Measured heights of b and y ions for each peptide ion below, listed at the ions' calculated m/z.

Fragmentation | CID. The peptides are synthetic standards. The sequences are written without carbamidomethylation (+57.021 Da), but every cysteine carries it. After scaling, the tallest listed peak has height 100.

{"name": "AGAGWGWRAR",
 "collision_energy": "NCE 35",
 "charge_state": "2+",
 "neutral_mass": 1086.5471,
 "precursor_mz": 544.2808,
 "mz_values": [175.1190,200.1030,246.1561,257.1244,323.1826,402.2572,416.2223,421.7065,443.2037,444.7330,457.2250,480.2516,500.2252,508.7623,588.3365,645.3580,686.3045,831.4373,842.4056,888.4587,913.4427,959.4958],
 "intensity_values": [48,12,44,20,12,16,60,8,56,72,8,88,48,56,16,60,12,8,68,12,100,8],
 "annotation": ["y1","b3","y2","b4","y5++","y3","y6++","b8++","b5","y7++","b9++","y8++","b6","y9++","y4","y5","b7","y6","b8","y7","b9","y8"]}

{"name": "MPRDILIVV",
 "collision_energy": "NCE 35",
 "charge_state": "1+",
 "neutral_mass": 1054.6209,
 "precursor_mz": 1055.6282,
 "mz_values": [385.2016,500.2286,556.4069,613.3126,671.4338,726.3967,827.5349,839.4808,924.5877,938.5492],
 "intensity_values": [7,32,2,11,2,17,92,64,10,100],
 "annotation": ["b3","b4","y5","b5","y6","b6","y7","b7","y8","b8"]}

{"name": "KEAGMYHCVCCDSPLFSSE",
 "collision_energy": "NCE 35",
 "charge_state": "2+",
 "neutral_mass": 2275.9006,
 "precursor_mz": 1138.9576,
 "mz_values": [469.1929,517.2439,679.3297,680.3073,698.7669,756.2803,766.3618,799.3076,817.3661,848.3228,880.8393,881.3887,904.8648,974.8702,977.3968,978.3990,1010.3888,1021.9150,1041.4193,1065.4310,1074.9102,1076.4652,1201.4500,1236.4958,1300.5184,1396.5265,1460.5491,1511.5535,1597.6080,1598.5854,1760.6713,1808.7223,1948.7333],
 "intensity_values": [3,3,23,10,1,3,19,6,20,5,5,2,47,5,11,100,4,46,6,36,13,31,12,13,3,7,5,45,11,36,4,8,2],
 "annotation": ["y4","b5","y6","b6","b11++","b12++","y7","y13++","b7","b14++","y14++","y8","b15++","y16++","b8","b16++","y17++","b17++","y9","b18++","y18++","b9","y10","b10","y11","b11","y12","b12","y13","b13","y14","b15","y16"]}

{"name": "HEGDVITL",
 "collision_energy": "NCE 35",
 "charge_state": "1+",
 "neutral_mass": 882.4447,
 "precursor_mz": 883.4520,
 "mz_values": [267.1088,439.1572,538.2256,617.3505,651.3097,746.3931,752.3574],
 "intensity_values": [4,19,37,2,100,3,40],
 "annotation": ["b2","b4","b5","y6","b6","y7","b7"]}

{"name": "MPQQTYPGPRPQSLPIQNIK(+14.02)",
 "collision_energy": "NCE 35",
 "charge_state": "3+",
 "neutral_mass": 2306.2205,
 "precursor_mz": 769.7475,
 "mz_values": [357.1591,363.7291,485.2177,578.7820,586.2654,702.9197,726.4509,731.4304,734.8537,749.3287,779.9568,791.3958,839.5349,861.4885,903.4029,912.0123,926.5670,960.4935,976.0416,1017.5149,1040.0709,1088.5973,1151.6783],
 "intensity_values": [2,1,3,1,4,5,68,10,1,8,100,1,1,38,3,43,1,1,39,1,28,13,3],
 "annotation": ["b3","y6++","b4","b10++","b5","y12++","y6","y13++","b13++","b6","y14++","b14++","y7","y15++","b8","y16++","y8","b17++","y17++","b18++","y18++","y19++","y10"]}

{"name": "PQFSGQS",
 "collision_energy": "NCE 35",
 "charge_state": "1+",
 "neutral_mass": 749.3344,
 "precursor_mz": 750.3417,
 "mz_values": [226.1186,291.1299,373.1870,460.2191,517.2405,525.2303,645.2991,653.2889],
 "intensity_values": [13,2,36,14,11,54,100,3],
 "annotation": ["b2","y3","b3","b4","b5","y5","b6","y6"]}

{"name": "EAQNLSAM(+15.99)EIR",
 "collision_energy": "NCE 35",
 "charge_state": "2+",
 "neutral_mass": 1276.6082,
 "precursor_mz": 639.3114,
 "mz_values": [288.2030,329.1456,417.2456,418.2207,443.1885,539.2715,556.2725,564.2810,714.3417,722.3502,835.4342,861.3771,949.4772,990.4197,1103.5038],
 "intensity_values": [6,2,8,2,2,29,19,13,2,100,13,2,13,2,6],
 "annotation": ["y2","b3","y3","y7++","b4","y9++","b5","y4","b7","y6","y7","b8","y8","b9","b10"]}